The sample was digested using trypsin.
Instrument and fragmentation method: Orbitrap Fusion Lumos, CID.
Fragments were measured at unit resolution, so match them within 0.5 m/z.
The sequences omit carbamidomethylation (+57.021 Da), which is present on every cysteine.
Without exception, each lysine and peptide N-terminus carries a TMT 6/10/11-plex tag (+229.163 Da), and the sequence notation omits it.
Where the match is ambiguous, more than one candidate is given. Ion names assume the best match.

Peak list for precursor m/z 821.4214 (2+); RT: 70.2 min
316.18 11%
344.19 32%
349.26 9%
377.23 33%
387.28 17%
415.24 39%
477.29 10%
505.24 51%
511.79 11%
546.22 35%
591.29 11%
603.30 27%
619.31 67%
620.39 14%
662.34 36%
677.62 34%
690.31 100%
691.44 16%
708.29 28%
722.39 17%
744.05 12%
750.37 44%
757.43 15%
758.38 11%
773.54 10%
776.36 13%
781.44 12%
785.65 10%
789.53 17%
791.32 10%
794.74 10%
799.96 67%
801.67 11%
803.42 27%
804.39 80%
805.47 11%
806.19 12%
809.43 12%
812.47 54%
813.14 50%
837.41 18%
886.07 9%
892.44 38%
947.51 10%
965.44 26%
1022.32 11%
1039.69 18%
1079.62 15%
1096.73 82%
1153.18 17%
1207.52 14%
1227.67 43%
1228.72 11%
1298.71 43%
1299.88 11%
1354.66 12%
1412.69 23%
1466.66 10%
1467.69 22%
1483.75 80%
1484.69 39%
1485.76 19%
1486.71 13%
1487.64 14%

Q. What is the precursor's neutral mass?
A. The value is 1640.828 Da, the product of (m/z − 1.00728) and 2.

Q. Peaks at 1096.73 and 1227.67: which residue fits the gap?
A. The gap equals 130.94 and corresponds to methionine (M), which has a residue mass of 131.04.

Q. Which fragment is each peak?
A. 620.39 -> y5, 892.44 -> y8 +SQG, 1096.73 -> y10 +GF, 1227.67 -> y11 +M, 1298.71 -> y12 +A, 344.19 -> b1 +N, 415.24 -> b2 +A, 546.22 -> b3 +M, 603.30 -> b4 +G, 750.37 -> b5 +F, 837.41 -> b6 +S, 965.44 -> b7 +Q, 1207.52 -> b10 +GGQ, 1354.66 -> b11 +F, 1467.69 -> b12 +L, 947.51 -> b7-H2O, 316.18 -> a1, 387.28 -> a2, 722.39 -> a5, 809.43 -> a6, 812.47 -> prec-H2O²⁺, 1228.72 -> y11 M+1, 1299.88 -> y12 M+1

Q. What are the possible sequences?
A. NAMGFSQGGQFLR
Probability correct: 0.99

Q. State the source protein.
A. Palmitoyl-protein thioesterase 1 (PPT1, P50897), residues 110 to 122.